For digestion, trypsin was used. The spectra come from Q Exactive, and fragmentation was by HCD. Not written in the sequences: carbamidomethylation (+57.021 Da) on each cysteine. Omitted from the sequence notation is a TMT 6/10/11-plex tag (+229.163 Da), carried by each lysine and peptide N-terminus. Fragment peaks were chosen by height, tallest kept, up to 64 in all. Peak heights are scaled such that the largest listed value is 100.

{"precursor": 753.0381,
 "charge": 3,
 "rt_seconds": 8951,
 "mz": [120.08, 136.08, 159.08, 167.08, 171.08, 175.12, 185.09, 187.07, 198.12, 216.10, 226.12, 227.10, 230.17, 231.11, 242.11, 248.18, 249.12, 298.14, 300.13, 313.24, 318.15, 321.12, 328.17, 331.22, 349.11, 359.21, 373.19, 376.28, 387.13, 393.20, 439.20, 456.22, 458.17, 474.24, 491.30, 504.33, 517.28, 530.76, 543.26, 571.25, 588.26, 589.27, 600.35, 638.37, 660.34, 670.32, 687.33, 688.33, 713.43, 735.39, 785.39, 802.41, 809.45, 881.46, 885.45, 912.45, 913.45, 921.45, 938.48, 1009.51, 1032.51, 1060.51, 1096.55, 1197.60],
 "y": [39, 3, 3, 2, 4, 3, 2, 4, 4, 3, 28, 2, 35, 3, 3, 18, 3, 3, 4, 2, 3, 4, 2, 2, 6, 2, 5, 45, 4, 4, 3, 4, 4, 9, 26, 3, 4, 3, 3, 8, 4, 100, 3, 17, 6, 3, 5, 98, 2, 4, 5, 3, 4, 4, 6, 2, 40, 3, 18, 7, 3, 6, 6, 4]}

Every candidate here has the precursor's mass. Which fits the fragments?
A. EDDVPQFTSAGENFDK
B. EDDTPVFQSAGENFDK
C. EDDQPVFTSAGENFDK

EDDVPQFTSAGENFDK, option A.

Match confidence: firm
Explained peaks: 120.08: immonium F, 159.08: internal SA, 187.07: internal GE, 198.12: internal PQ-CO, 216.10: internal SAG, 226.12: internal PQ, 230.17: whole tag, 231.11: internal FT-H2O, 249.12: internal FT, 331.22: a1, 359.21: b1, 373.19: internal PQF, 376.28: y1, 474.24: b2, 491.30: y2, 571.25: b3-H2O, 589.27: b3, 638.37: y3, 660.34: a4, 670.32: b4-H2O, 688.33: b4, 735.39: y4-NH3, 785.39: b5, 881.46: y5, 885.45: a6, 913.45: b6, 921.45: y6-NH3, 938.48: y6, 1009.51: y7, 1060.51: b7, 1096.55: y8, 1197.60: y9